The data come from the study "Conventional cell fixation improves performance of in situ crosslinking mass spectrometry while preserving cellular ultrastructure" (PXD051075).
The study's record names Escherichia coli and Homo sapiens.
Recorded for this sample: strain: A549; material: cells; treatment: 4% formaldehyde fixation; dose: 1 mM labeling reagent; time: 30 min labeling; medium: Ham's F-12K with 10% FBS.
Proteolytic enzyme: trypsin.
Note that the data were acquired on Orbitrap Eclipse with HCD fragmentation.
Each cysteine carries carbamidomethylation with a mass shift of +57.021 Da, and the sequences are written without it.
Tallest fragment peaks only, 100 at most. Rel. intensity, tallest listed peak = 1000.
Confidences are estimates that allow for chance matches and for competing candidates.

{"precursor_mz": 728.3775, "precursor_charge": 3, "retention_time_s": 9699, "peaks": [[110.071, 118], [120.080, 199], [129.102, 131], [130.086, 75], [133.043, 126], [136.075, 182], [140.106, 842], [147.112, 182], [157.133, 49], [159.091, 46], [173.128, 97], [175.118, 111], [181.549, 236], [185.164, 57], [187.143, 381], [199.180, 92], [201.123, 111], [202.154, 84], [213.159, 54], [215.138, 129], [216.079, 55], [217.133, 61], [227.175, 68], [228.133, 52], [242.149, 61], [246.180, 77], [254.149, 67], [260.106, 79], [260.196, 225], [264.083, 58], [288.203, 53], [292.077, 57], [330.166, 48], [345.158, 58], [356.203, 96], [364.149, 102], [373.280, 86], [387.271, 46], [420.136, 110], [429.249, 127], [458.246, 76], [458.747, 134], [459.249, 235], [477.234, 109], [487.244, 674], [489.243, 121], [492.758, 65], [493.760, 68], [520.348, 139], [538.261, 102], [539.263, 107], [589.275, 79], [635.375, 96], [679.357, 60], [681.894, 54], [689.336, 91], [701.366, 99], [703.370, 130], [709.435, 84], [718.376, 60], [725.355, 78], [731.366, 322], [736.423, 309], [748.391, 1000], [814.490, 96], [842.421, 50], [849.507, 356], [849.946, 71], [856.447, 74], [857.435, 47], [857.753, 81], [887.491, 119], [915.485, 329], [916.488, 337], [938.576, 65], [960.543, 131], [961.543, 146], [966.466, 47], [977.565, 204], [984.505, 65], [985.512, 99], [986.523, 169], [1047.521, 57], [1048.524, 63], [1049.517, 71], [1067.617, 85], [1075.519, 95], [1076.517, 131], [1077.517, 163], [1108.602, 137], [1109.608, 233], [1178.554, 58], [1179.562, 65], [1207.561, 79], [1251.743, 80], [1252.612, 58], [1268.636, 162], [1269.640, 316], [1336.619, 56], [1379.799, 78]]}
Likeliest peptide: RQAMPFK(prop)CMQLTDFILK
Estimated confidence: strong
Chemical formula: C98H159N25O25S3
Mass error: +0.3 ppm
Share of listed intensity explained: 46%
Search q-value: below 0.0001
Organism: Homo sapiens
Fragment ions:
y1: 147.112
y2: 260.196
y3: 373.280
y3²⁺: 187.143
y4: 520.348
y5: 635.375
y6: 736.423
y7: 849.507
y8: 977.565
y9: 1108.602
y10: 1268.636
b3: 356.203
b4: 487.244
b6: 731.366
b7: 915.485
b7²⁺: 458.246
b8: 1075.519
b8²⁺: 538.261
y1-H2O: 129.102
y1-NH3: 130.086
y8-NH3: 960.543
a4: 459.249
a6: 703.370
a7: 887.491
a8: 1047.521
int LTD: 330.166
int TDF: 364.149
int CMQ: 420.136
int PFK(prop): 429.249
int LTDF: 477.234
int PFK(prop)C: 589.275
imm(F): 120.080
imm(C(cam)): 133.043
b7 iso1: 916.488
y8-NH3 iso1: 961.543
a8 iso1: 1048.524